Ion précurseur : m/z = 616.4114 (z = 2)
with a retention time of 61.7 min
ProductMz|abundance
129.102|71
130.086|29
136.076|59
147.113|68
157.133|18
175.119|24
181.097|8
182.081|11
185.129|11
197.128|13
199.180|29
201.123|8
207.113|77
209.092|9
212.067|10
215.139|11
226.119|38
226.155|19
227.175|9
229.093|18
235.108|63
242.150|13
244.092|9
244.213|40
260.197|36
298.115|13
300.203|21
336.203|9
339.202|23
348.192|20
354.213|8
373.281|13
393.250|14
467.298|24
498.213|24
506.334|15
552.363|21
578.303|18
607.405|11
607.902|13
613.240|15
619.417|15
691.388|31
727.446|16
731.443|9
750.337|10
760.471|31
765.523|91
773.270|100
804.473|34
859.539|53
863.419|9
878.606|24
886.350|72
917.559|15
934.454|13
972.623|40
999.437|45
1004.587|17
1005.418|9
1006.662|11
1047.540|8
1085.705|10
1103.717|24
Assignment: KPQLPPVVLLK, probability 0.99
PTMs: none
Chemical formula: C60H106N14O13
Species: Entamoeba histolytica
Order taken from the database: P5-V7
Explained peaks:
mz,ion
129.102,y1-H2O
130.086,y1-NH3
147.113,y1
226.155,b2
260.197,y2
336.203,b3-H2O
339.202,PQL internal
354.213,b3
373.281,y3
393.250,PPVV internal
467.298,b4
506.334,PPVVL internal
552.363,y10(2+)
607.405,precursor-H2O(2+)
607.902,precursor-NH3(2+)
619.417,PPVVLL internal
760.471,b7
765.523,y7
859.539,b8
878.606,y8
972.623,b9
1006.662,y9
1085.705,b10
1103.717,y10
Looks chimeric with: SFLIC(+57.02)DYC(+57.02)R/2 at m/z 617.27, with y1 175.119, b2 235.108, b3 348.192, y3 498.213, y4 613.240, y5 773.270, y6 886.350, y7 999.437

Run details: This sample is of Entamoeba histolytica HM-1:IMSS origin. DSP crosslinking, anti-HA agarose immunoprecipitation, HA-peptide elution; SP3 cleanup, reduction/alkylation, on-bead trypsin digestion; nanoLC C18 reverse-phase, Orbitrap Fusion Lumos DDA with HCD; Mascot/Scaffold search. Sample conditions: strain: HM-1:IMSS; material: trophozoites; genotype: HA-EhRacM overexpression; treatment: DSP crosslinking; medium: BIS medium; extract: anti-HA co-immunoprecipitation eluate. The digesting enzyme was trypsin. Source instrument: Orbitrap Fusion Lumos.